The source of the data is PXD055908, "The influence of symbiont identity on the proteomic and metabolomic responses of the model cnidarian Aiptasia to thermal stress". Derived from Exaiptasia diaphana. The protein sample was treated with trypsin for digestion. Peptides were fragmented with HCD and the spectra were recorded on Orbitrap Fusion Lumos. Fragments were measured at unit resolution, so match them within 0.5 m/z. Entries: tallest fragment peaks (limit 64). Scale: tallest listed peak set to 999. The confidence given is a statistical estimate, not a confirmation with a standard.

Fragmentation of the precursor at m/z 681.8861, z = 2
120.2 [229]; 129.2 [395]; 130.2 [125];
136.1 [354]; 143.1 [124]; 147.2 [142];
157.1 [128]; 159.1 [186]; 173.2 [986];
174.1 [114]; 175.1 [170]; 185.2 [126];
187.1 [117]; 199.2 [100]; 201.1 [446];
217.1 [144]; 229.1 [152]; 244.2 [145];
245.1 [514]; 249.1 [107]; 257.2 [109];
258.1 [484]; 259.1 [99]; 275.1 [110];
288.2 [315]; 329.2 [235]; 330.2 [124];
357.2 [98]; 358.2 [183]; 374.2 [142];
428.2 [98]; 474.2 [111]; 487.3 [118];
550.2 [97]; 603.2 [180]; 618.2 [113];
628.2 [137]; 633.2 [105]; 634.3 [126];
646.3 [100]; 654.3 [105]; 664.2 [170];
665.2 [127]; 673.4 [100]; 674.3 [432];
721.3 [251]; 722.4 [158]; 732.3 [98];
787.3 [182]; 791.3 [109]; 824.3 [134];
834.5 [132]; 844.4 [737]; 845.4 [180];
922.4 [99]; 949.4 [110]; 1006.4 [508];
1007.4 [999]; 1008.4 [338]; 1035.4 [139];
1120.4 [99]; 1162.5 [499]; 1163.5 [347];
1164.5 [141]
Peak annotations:
* 147.2 = y1
* 275.1 = y2
* 374.2 = y3
* 487.3 = y4
* 634.3 = y5
* 721.3 = y6
* 834.5 = y7
* 949.4 = y8
* 1006.4 = y9
* 1162.5 = y11
* 201.1 = b2
* 258.1 = b3
* 357.2 = b4
* 173.2 = a2
* 329.2 = a4
* 120.2 = imm F
* 1163.5 = y11 M+1
Peptide: TVGVGDISFLVQK
Est. probability: 99%
Mods: none | Chemical formula: C62H103N15O19 | Calculated mass: 1361.7555 Da | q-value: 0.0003 | Protein's organism: Exaiptasia diaphana | Stretches of unproven order: T1-V2